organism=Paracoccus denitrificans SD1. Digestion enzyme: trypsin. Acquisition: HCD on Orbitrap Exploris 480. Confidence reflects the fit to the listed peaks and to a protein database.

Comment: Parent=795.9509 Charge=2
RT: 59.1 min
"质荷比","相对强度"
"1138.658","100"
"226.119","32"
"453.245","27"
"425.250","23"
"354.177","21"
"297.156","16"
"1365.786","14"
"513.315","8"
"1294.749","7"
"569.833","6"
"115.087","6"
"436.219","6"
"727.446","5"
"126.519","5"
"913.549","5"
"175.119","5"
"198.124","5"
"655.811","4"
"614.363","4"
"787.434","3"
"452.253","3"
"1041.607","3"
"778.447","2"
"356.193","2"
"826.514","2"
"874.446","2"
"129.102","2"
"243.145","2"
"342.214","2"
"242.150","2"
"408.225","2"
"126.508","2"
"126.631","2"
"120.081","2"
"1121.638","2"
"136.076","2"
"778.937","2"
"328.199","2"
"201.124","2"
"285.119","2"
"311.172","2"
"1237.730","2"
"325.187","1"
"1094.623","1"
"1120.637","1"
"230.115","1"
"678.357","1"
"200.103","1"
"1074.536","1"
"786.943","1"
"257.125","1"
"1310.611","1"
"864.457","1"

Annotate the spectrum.
175.119 [y1 +R], 513.315 [y4 +PLQ], 614.363 [y5 +T], 727.446 [y6 +L], 826.514 [y7 +V], 913.549 [y8 +S], 1041.607 [y9 +Q], 1138.658 [y10 +P], 569.833 [y10++], 1237.730 [y11 +V], 1294.749 [y12 +G], 1365.786 [y13 +A], 226.119 [b2 +PQ], 297.156 [b3 +A], 354.177 [b4 +G], 453.245 [b5 +V], 678.357 [b7 +PQ], 864.457 [b9 +SV], 1121.638 [y10-NH3], 436.219 [b5-NH3], 198.124 [a2], 425.250 [a5], 786.943 [precursor-H2O++], 787.434 [precursor-NH3++], 200.103 [internal-QA], 242.150 [internal-LQ], 257.125 [internal-QAG], 325.187 [internal-VPQ], 356.193 [internal-QAGV]

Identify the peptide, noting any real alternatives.
PQAGVPQSVLTPLQR (0.99)

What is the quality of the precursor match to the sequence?
A theoretical m/z of 795.9517 puts the error at -1.1 ppm.

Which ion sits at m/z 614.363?
Peak m/z 614.363 -> y5: the last 5 residues (TPLQR), charge 1+.

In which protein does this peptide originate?
Phenylalanine--tRNA ligase beta subunit (pheT, A1B4B0), residues 481 to 495.